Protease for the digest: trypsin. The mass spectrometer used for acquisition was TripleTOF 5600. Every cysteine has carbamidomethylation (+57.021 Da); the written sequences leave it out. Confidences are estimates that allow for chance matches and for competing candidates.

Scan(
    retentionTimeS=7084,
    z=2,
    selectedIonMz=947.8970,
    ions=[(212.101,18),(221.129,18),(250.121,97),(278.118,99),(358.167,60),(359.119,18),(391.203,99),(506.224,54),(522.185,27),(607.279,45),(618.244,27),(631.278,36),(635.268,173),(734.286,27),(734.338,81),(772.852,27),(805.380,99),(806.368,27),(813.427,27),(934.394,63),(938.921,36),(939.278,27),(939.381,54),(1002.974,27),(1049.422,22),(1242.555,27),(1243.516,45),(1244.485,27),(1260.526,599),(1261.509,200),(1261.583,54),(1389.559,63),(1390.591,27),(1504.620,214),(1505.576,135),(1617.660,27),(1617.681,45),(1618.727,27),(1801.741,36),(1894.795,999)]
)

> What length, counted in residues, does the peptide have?
It has 16 residues.

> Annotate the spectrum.
734.338 = y6 | 934.394 = y8 +EA | 1049.422 = y9 +D | 1389.559 = y12 +EPN | 1504.620 = y13 +D | 1617.681 = y14 +I | 278.118 = b2 +NY | 391.203 = b3 +I | 506.224 = b4 +D | 635.268 = b5 +E | 1260.526 = b11 | 618.244 = b5-NH3 | 1243.516 = b11-NH3 | 250.121 = a2 | 939.381 = p-NH3^2 | 1894.795 = p | 359.119 = internal NDE

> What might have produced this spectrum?
NYIDEPNDEAVCDANR (prob. 0.99)

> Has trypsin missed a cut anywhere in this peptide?
Count: 0.

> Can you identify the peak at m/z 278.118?
For m/z 278.118, the assignment is b2: the first 2 residues (NY), charge 1+.

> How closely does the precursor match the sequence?
Theory gives m/z 947.8972; the error is then -0.2 ppm.